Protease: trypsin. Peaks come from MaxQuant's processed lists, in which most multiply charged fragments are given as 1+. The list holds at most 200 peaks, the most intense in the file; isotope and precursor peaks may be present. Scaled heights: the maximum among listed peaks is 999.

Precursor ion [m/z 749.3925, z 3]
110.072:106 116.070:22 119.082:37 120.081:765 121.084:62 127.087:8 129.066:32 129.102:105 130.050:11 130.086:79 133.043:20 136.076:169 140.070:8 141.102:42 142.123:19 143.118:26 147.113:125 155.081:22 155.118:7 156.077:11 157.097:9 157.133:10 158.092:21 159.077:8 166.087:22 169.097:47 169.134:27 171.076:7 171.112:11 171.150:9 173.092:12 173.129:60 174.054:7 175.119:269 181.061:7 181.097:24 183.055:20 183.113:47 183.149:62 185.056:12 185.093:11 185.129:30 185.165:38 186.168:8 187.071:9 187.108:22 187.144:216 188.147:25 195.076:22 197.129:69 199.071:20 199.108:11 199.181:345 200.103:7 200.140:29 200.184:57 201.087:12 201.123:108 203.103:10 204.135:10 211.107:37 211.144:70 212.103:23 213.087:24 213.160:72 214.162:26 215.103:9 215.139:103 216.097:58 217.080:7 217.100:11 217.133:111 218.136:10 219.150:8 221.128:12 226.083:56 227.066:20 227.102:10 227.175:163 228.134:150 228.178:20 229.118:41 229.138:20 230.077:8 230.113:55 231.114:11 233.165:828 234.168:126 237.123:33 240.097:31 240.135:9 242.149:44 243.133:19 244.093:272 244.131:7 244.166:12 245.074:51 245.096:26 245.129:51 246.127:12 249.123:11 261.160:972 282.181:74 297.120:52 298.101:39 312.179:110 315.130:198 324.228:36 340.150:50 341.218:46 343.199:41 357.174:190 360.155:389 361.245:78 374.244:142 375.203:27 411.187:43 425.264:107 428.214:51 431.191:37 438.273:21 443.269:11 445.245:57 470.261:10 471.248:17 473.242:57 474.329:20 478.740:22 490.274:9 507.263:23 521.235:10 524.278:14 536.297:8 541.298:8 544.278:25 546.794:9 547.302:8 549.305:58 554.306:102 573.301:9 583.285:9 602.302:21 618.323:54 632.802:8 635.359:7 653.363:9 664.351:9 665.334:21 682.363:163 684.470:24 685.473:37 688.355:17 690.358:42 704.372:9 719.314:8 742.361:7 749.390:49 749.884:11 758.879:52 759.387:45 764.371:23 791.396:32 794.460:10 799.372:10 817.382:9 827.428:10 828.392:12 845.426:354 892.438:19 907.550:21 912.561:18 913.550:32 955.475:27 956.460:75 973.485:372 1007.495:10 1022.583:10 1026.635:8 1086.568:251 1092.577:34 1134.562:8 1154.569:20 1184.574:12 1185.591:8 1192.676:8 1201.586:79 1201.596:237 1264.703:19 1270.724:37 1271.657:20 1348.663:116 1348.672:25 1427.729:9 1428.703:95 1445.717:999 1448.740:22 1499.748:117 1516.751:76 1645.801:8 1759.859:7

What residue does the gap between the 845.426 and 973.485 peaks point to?
Taking the difference yields 128.059, in agreement with glutamine (Q), residue mass 128.059.

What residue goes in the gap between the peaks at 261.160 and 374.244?
Gap: 113.084 | Match: leucine or isoleucine (L/I) | Residue mass: 113.084

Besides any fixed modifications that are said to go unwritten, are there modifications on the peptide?
No, none to report.

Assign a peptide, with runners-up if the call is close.
FLIINEAPFDIQYQELHR - 99%

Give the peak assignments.
  1445.717 y11
  261.160 b2
  233.165 a2
  120.081 Imm-F
  360.155 internal PFD
  973.485 y7
  845.426 y6
  199.181 internal LI-CO
  244.093 internal NE
  175.119 y1
  1086.568 y8
  1201.596 y9
  315.130 internal NEA
  357.174 internal INE
  136.076 Imm-Y
  682.363 y5
  227.175 internal LI
  228.134 internal IN
  374.244 b3
  234.168 a2 M+1
  1348.663 y10
  217.133 internal PF-CO
  312.179 y2
  201.123 internal DI-CO
  425.264 y3
  110.072 Imm-H
  215.139 internal EL-CO
  554.306 y4
  1428.703 y11-NH3
  1516.751 y12
  956.460 y7-NH3
  121.084 Imm-F M+1
  216.097 internal NE-CO
  473.242 internal PFDI
  200.184 internal LI-CO M+1
  226.083 internal NE-H2O
  758.879 y12++
  297.120 internal NEA-H2O
  428.214 internal INEA
  245.129 internal PF
  749.390 precursor+++
  169.097 internal AP
  341.218 internal IIN
  759.387 y12++ M+1
  242.149 internal IQ
  141.102 internal AP-CO
  229.118 internal DI
  431.191 internal APFD
  200.140 internal IN-CO
  955.475 y7-H2O
  158.092 y1-NH3
  665.334 y5-NH3
  229.138 internal IN M+1
  228.178 internal LI M+1
  243.133 internal EL
  173.092 internal EA-CO
  201.087 internal EA
  1184.574 y9-NH3
  828.392 y6-NH3
  217.100 internal NE-CO M+1
  470.261 internal IINE
  218.136 internal PF-CO M+1
  664.351 y5-H2O
  536.297 y4-H2O
  1645.801 y13

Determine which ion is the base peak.
The annotation at m/z 1445.717 is y11, which stands for the last 11 residues (PFDIQYQELHR), charge 1+.